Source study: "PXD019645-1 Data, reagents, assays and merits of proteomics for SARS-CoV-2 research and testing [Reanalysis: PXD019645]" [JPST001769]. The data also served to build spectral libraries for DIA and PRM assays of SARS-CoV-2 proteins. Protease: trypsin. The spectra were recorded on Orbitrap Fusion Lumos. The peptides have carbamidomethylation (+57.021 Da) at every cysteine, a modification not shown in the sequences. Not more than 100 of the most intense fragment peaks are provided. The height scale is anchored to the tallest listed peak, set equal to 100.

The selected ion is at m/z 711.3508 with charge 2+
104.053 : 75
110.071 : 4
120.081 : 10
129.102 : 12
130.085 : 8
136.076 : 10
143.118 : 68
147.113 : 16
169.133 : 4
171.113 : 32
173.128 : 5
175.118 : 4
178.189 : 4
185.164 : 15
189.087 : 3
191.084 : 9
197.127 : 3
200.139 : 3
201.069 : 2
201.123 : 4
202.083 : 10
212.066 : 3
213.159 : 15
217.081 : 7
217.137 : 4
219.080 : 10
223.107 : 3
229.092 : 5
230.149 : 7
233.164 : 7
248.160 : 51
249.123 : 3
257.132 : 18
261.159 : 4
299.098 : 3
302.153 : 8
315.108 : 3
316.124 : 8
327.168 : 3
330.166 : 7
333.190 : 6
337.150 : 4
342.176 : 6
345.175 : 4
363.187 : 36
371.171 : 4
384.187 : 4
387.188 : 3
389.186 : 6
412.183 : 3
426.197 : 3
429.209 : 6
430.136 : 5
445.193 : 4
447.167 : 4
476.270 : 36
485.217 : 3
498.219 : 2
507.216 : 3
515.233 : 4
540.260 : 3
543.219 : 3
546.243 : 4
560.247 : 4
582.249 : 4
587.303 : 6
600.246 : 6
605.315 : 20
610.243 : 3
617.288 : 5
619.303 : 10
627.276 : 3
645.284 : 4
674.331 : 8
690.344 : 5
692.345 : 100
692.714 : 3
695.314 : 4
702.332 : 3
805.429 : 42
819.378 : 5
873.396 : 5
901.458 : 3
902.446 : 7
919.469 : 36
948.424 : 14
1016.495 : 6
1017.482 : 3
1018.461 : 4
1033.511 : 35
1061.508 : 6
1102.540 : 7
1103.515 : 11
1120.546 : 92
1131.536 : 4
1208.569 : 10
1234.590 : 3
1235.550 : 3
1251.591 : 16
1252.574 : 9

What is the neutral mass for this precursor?
Applying (m/z − 1.00728) × 2 yields 1420.687 Da.

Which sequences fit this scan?
GLMSNNLSELDTK, very strong

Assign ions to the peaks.
- 147.113: y(1) +K
- 248.160: y(2) +T
- 363.187: y(3) +D
- 476.270: y(4) +L
- 605.315: y(5) +E
- 692.345: y(6) +S
- 805.429: y(7) +L
- 919.469: y(8) +N
- 1033.511: y(9) +N
- 1120.546: y(10) +S
- 1251.591: y(11) +M
- 171.113: b(2) +GL
- 302.153: b(3) +M
- 389.186: b(4) +S
- 129.102: y(1)-18
- 130.085: y(1)-17
- 230.149: y(2)-18
- 345.175: y(3)-18
- 587.303: y(5)-18
- 674.331: y(6)-18
- 901.458: y(8)-18
- 902.446: y(8)-17
- 1016.495: y(9)-17
- 1102.540: y(10)-18
- 1103.515: y(10)-17
- 617.288: y(11)-18^2+
- 371.171: b(4)-18
- 485.217: b(5)-18
- 600.246: b(6)-17
- 143.118: a(2)
- 173.128: internal LS-28
- 189.087: internal SE-28
- 191.084: internal MS-28
- 201.069: internal MS-18
- 201.123: internal LS
- 202.083: internal SN
- 217.081: internal SE
- 219.080: internal MS
- 229.092: internal NN
- 316.124: internal SNN
- 330.166: internal LSE
- 342.176: internal NNL
- 429.209: internal SNNL
- 445.193: internal SELD
- 447.167: internal MSNN
- 104.053: imm. M

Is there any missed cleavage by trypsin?
None present.